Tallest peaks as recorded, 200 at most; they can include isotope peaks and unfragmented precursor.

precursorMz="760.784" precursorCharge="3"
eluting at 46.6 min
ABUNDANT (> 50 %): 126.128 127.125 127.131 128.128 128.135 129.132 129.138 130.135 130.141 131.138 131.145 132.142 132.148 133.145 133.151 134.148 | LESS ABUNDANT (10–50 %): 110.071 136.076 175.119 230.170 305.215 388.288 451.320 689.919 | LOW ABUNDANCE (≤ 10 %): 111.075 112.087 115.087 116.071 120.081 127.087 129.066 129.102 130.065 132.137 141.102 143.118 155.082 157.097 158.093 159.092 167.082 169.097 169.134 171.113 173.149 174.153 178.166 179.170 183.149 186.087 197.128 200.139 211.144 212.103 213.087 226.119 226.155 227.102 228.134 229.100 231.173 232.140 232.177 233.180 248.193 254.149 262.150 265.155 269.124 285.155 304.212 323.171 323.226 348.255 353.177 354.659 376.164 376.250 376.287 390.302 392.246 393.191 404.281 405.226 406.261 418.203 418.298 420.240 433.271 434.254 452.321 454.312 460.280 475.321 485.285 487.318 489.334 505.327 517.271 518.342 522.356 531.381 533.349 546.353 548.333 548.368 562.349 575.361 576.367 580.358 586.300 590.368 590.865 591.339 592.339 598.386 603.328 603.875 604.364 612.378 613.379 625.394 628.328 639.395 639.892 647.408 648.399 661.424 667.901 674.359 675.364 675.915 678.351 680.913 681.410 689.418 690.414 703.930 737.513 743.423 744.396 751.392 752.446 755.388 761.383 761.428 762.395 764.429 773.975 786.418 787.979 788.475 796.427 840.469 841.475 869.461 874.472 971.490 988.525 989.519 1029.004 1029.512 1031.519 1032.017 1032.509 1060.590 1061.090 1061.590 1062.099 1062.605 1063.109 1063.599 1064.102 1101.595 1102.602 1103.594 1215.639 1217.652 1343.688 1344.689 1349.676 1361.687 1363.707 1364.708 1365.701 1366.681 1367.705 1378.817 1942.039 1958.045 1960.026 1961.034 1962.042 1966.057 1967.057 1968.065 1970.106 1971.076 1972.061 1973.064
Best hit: [TMTpro]-SLK[TMTpro]QNINLSAPIMSR - 99%
PTMs: a TMTpro tag on the N-terminus and a TMTpro tag on K3
Chemical formula: C87[13C]14H176N24[15N]4O28S
Calculated mass: 2279.3281 Da
Share of listed intensity explained: 78%
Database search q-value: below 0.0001
From protein: DNA replication licensing factor MCM6 (MCM6, Q14566)
Residues: 515-529
Observed mass: 2279.330 Da
Residues whose order the peaks leave open: L8-S9, P11-I12
Annotation:
- imm(R-NH3), 112.087
- reporter, 126.128
- reporter, 127.125
- reporter, 127.131
- reporter, 128.128
- reporter, 128.135
- reporter, 129.132
- reporter, 129.138
- reporter, 130.135
- reporter, 130.141
- reporter, 131.138
- reporter, 131.145
- reporter, 132.137
- reporter, 132.142
- reporter, 132.148
- reporter, 133.145
- reporter, 133.151
- reporter, 134.148
- y1-NH3, 158.093
- y1, 175.119
- y2, 262.150
- intact tag, 305.215
- y3-NH3, 376.164
- b1, 392.246
- y3, 393.191
- b2-H2O, 487.318
- b2, 505.327
- b4++, 533.349
- y5-NH3, 586.300
- b5++, 590.368
- b5++ M+1, 590.865
- y5, 603.328
- y6, 674.359
- y6 M+1, 675.364
- b7++, 703.930
- y8, 874.472
- y9-NH3, 971.490
- y9, 988.525
- y9 M+1, 989.519
- y10, 1101.595
- y11, 1215.639
- y12, 1343.688
- y12 M+1, 1344.689

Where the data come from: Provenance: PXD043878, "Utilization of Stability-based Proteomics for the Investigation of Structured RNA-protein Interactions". Organism: Homo sapiens. The sample: strain: LNCaP; material: nuclear lysate. Protease used: trypsin. Mass spectrometer: Orbitrap Exploris 480. Fragmentation method: HCD.